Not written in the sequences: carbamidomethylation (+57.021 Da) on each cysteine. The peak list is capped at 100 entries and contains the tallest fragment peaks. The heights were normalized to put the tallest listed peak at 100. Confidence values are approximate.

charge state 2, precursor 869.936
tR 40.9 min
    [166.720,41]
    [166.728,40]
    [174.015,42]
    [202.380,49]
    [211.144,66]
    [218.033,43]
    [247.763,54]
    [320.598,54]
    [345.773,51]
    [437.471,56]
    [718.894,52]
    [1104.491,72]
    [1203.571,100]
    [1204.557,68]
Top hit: DFDDQRVEVVKFEL
Confidence: 60%
Other contenders: nothing close
Fragment assignments: [(1104.491, "b9"), (1203.571, "b10")]

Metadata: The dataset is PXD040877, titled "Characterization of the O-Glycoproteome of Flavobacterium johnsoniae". The biological material was derived from Flavobacterium johnsoniae UW101. The proteins had been digested by trypsin. Instrument: Orbitrap Fusion Lumos.